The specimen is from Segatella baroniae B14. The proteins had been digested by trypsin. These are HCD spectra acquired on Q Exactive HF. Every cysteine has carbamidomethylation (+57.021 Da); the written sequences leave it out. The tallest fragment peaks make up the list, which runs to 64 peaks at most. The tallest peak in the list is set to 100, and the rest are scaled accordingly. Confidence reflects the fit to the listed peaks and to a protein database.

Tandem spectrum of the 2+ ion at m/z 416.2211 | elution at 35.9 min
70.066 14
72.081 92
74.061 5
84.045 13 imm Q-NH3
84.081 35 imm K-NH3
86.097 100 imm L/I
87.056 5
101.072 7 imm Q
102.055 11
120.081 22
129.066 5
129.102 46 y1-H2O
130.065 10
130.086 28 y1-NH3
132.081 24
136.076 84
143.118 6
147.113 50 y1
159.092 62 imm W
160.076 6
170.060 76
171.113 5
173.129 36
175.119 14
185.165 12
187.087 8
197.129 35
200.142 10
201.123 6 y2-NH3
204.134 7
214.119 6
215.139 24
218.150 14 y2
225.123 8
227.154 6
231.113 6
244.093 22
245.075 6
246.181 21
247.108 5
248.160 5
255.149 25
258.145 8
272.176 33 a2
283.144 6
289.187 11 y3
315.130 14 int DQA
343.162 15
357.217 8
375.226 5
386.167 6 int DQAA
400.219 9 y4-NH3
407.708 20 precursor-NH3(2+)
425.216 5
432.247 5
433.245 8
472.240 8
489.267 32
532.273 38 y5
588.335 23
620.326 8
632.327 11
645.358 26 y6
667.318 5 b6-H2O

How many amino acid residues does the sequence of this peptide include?
7 residues in total.

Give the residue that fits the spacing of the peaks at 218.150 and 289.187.
The spacing comes out at 71.037. That corresponds to alanine (A), residue mass 71.037.

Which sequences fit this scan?
* WIDQAAK 0.99

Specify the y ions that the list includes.
y1, y2, y3, y5 and y6.

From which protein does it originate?
Lysine--tRNA ligase (lysS, D8DW81), residues 570 to 576.